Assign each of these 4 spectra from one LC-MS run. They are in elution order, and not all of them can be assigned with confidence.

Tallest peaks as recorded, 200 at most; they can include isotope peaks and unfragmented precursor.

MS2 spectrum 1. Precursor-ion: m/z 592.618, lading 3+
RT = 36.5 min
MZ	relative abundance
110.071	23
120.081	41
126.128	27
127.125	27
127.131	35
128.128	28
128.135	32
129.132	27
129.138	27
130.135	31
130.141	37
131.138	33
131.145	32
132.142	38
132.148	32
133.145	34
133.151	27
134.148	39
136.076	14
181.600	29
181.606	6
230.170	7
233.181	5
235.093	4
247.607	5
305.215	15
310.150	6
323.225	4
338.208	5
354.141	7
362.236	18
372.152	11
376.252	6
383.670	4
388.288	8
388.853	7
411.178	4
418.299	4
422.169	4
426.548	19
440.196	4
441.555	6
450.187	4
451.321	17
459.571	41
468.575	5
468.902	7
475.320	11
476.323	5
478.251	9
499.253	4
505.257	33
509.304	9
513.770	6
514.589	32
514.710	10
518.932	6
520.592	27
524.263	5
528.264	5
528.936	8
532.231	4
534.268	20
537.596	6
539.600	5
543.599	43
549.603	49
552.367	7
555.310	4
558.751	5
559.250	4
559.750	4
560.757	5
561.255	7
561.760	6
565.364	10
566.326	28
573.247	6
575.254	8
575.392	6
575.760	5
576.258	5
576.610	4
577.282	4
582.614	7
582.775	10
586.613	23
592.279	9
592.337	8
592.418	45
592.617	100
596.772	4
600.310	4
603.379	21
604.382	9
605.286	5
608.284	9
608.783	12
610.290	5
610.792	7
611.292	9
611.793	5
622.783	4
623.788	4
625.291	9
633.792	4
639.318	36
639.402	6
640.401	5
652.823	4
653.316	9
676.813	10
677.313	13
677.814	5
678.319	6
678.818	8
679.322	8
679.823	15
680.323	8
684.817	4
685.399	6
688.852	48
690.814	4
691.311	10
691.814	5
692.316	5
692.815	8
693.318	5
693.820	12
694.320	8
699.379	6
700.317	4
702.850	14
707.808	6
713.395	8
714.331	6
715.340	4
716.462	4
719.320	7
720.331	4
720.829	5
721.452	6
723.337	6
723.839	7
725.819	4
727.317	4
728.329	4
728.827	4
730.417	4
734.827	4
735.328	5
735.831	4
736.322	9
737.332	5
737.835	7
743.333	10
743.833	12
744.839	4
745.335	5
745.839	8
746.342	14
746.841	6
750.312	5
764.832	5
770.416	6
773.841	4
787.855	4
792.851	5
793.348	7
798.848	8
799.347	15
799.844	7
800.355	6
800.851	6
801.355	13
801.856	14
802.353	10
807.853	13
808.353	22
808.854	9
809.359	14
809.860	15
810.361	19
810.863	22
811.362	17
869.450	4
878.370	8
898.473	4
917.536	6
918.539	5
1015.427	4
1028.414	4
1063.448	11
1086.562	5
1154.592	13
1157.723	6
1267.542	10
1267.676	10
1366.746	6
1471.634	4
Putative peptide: (+304.21)-GFGFGQGAGALVHSE and a calcium ion in place of two protons (+37.947 Da), position not fixed by the fragments, probability 70%
Peak annotations: Imm-H (110.071) | Imm-F (120.081) | reporter (126.128) | reporter (127.125) | reporter (127.131) | reporter (128.128) | reporter (128.135) | reporter (129.132) | reporter (129.138) | reporter (130.135) | reporter (130.141) | reporter (131.138) | reporter (131.145) | reporter (132.142) | reporter (132.148) | reporter (133.145) | reporter (133.151) | reporter (134.148) | whole tag (305.215) | b1+ (362.236) | y8++ (411.178) | b2+ (509.304) | y11++ (532.231) | b3+ (566.326) | prec-H2O+++ (586.613) | prec+++ (592.617) | a4+ (685.399) | y14++ (707.808) | b4+ (713.395) | y7+ (750.312) | b5+ (770.416) | y9+ (878.370) | b6+ (898.473) | y11+ (1063.448) | b10+ (1154.592) | y13+ (1267.542) | b11+ (1267.676) | b12+ (1366.746)

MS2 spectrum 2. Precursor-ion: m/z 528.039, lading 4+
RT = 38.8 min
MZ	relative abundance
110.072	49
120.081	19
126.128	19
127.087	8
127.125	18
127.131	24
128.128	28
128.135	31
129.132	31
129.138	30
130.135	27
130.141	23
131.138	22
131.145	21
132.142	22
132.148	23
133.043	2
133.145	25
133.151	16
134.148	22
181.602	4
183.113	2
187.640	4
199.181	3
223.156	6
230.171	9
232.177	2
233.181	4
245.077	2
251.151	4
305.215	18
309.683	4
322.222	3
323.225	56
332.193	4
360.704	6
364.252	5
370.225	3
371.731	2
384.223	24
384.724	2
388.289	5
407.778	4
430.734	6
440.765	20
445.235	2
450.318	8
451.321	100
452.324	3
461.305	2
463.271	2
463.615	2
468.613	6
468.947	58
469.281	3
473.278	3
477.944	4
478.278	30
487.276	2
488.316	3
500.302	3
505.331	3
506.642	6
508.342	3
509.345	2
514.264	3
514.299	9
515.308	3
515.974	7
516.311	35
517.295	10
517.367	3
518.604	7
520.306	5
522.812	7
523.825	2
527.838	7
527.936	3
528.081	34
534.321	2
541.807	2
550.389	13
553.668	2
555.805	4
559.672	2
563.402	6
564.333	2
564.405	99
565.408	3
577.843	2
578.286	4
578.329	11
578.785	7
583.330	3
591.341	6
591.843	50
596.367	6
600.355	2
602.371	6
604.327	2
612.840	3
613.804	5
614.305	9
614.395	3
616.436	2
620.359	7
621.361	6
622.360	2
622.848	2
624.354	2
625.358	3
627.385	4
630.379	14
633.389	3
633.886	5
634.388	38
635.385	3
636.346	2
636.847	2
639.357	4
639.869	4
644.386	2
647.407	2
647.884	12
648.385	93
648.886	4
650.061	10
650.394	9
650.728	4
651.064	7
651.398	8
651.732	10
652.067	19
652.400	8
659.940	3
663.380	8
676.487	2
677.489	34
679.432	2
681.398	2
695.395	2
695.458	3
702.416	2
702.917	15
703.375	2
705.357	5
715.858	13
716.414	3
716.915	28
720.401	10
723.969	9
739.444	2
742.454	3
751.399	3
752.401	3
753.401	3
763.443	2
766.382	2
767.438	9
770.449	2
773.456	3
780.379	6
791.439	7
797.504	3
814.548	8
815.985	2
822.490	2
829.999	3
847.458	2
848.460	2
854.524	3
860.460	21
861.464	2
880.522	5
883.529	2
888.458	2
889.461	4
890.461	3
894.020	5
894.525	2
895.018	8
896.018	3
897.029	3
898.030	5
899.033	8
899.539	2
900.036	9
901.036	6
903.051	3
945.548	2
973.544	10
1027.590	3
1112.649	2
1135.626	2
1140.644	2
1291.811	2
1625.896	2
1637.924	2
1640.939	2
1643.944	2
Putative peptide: (+304.21)-PDLHLFQC(+57.02)DEVK(+304.21), probability 99%
Calculated mass: 2108.1222 Da | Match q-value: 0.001 | Species: Mus musculus | Order not shown by the fragments: P1-D2, C8-D9
Peak annotations: Imm-H (110.072) | Imm-F (120.081) | reporter (126.128) | reporter (127.125) | reporter (127.131) | reporter (128.128) | reporter (128.135) | reporter (129.132) | reporter (129.138) | reporter (130.135) | reporter (130.141) | reporter (131.138) | reporter (131.145) | reporter (132.142) | reporter (132.148) | Imm-C(cam) (133.043) | reporter (133.145) | reporter (133.151) | reporter (134.148) | whole tag (305.215) | b4++ (384.223) | b4++ isotope (384.724) | b5++ (440.765) | y1+ (451.321) | y1+ isotope (452.324) | b6++ (514.299) | b2+ (517.295) | y2+ (550.389) | b7++ (578.329) | b3+ (630.379) | y3+ (679.432) | b9++ (715.858) | a4+ (739.444) | b4+ (767.438) | b10++ (780.379) | b5+ (880.522) | b6+ (1027.590)

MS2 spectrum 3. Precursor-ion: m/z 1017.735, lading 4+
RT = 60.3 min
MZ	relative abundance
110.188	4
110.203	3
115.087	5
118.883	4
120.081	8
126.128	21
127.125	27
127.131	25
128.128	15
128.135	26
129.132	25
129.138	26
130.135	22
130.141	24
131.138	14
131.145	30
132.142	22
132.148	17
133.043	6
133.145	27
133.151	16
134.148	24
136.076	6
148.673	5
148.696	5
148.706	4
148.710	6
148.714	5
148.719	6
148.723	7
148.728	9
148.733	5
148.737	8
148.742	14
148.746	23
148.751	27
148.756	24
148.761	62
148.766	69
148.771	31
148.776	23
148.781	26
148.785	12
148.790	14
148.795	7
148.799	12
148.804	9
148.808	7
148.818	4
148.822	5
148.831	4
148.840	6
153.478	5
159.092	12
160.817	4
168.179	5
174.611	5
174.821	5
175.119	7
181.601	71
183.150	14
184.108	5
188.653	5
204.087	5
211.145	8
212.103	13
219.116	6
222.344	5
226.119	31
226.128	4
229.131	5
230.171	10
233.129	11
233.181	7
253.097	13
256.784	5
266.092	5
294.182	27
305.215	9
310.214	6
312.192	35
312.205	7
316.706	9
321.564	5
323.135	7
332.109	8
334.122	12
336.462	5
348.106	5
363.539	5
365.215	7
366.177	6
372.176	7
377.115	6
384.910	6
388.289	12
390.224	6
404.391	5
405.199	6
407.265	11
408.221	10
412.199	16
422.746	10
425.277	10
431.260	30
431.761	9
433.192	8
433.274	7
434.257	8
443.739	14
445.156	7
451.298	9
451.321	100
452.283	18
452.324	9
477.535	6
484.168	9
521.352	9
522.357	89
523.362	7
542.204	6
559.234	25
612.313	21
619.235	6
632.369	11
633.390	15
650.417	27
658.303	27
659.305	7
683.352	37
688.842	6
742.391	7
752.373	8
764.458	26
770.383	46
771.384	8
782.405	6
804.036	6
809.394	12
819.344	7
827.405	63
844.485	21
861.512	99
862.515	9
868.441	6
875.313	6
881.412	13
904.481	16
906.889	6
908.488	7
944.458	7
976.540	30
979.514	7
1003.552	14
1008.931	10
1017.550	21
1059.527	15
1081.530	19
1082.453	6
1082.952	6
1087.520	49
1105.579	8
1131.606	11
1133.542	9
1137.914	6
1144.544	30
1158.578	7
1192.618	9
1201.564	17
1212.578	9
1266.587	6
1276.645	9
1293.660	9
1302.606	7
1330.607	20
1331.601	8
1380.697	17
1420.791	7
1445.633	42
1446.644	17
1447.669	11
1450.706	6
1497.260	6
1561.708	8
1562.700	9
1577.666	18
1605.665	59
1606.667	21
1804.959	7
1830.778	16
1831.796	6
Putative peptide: (+304.21)-FC(+57.02)ASGPYGGEDC(+57.02)PQWM(+15.99)VPITISTSEDPNQAK(+304.21) picked at isotope +1, probability 95%
Calculated mass: 4065.9044 Da | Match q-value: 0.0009 | Species: Mus musculus | Order not shown by the fragments: P6-Y7, P13-Q14, W15-V17, P18-I21
Peak annotations: Imm-F (120.081) | reporter (126.128) | reporter (127.125) | reporter (127.131) | reporter (128.128) | reporter (128.135) | reporter (129.132) | reporter (129.138) | reporter (130.135) | reporter (130.141) | reporter (131.138) | reporter (131.145) | reporter (132.142) | reporter (132.148) | Imm-C(cam) (133.043) | reporter (133.145) | reporter (133.151) | reporter (134.148) | Imm-Y (136.076) | Imm-W (159.092) | int(PI-CO) (183.150) | int(PN-CO) (184.108) | int(PI) (211.145) | int(PN) (212.103) | int(PQ) (226.119) | int(PIT-H2O) (294.182) | whole tag (305.215) | int(VPI) (310.214) | int(PIT) (312.192) | int(SED) (332.109) | int(WM(+15.99)) (334.122) | int(PQW) (412.199) | y5-NH3++ (422.746) | int(PITI) (425.277) | y5++ (431.260) | y5++ isotope (431.761) | int(WM(+15.99)V) (433.192) | y1+ (451.321) | b1+ (452.283) | y1+ isotope (452.324) | y2+ (522.357) | y2+ isotope (523.362) | int(PQWM(+15.99)) (559.234) | b2+ (612.313) | int(PYGGED) (619.235) | y3-NH3+ (633.390) | y3+ (650.417) | int(PQWM(+15.99)V) (658.303) | int(PQWM(+15.99)V) isotope (659.305) | b3+ (683.352) | a4+ (742.391) | b4-H2O+ (752.373) | y4+ (764.458) | b4+ (770.383) | b4+ isotope (771.384) | b5-H2O+ (809.394) | b5+ (827.405) | y5-NH3+ (844.485) | y5+ (861.512) | y5+ isotope (862.515) | y6+ (976.540) | a7+ (1059.527) | b7+ (1087.520) | y7+ (1105.579) | b8+ (1144.544) | y8+ (1192.618) | b9+ (1201.564) | y9-NH3+ (1276.645) | y9+ (1293.660) | a10+ (1302.606) | b10+ (1330.607) | b10+ isotope (1331.601) | y10+ (1380.697) | b11+ (1445.633) | b11+ isotope (1446.644) | a12+ (1577.666) | b12+ (1605.665) | b12+ isotope (1606.667) | y14+ (1804.959) | b14+ (1830.778) | b14+ isotope (1831.796)

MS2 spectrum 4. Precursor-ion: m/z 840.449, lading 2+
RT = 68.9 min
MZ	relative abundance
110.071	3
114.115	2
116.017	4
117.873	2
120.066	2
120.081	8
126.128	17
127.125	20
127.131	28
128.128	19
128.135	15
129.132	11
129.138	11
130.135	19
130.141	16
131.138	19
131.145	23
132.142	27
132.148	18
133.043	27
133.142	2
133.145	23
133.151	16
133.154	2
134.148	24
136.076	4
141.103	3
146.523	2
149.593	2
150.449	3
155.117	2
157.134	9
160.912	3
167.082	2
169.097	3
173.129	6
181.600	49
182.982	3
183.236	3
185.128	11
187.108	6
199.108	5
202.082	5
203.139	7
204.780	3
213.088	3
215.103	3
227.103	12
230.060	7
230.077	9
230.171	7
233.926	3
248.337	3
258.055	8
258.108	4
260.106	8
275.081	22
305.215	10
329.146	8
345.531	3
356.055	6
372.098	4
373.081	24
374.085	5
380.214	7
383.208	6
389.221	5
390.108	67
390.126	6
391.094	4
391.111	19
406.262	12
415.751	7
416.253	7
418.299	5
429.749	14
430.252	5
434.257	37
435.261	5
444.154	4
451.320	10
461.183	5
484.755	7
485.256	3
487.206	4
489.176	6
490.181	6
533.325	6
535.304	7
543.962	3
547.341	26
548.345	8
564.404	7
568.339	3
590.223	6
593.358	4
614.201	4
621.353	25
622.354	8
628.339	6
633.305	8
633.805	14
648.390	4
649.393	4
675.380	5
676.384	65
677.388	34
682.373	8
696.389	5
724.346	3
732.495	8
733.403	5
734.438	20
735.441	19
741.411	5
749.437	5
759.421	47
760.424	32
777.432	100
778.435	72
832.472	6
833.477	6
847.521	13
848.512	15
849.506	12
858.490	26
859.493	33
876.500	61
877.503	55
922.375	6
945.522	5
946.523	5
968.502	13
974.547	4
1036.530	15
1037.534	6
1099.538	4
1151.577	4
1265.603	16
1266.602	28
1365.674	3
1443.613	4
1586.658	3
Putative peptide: (+304.21)-ELETVC(+57.02)NDVLAL, probability 99%
Calculated mass: 1678.8772 Da | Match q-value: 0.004 | Species: Mus musculus | Order not shown by the fragments: N7-D8, V9-L10, A11-L12
Peak annotations: reporter (126.128) | reporter (127.125) | reporter (127.131) | reporter (128.128) | reporter (128.135) | reporter (129.132) | reporter (129.138) | reporter (130.135) | reporter (130.141) | reporter (131.138) | reporter (131.145) | reporter (132.142) | reporter (132.148) | Imm-C(cam) (133.043) | reporter (133.142) | reporter (133.145) | reporter (133.151) | reporter (133.154) | reporter (134.148) | y2-H2O+ (185.128) | y2+ (203.139) | whole tag (305.215) | int(NDV) (329.146) | int(C(+57.02)ND) (390.108) | int(C(+57.02)ND) isotope (391.111) | a1+ (406.262) | b1+ (434.257) | b1+ isotope (435.261) | int(VC(+57.02)ND) (489.176) | b2+ (547.341) | b2+ isotope (548.345) | a3+ (648.390) | b3+ (676.384) | b3+ isotope (677.388) | a4+ (749.437) | b4-H2O+ (759.421) | b4-H2O+ isotope (760.424) | b4+ (777.432) | b4+ isotope (778.435) | b5-H2O+ (858.490) | b5+ (876.500) | b5+ isotope (877.503) | b6+ (1036.530) | b6+ isotope (1037.534) | b8+ (1265.603)

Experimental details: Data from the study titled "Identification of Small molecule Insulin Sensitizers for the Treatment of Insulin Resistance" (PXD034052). Sample source (organism): Mus musculus. Sample details: multiplex: pooled TMTpro-16plex channels of mixed experimental conditions. Digestion of the proteins employed trypsin. Data were collected with HCD fragmentation on Orbitrap Eclipse.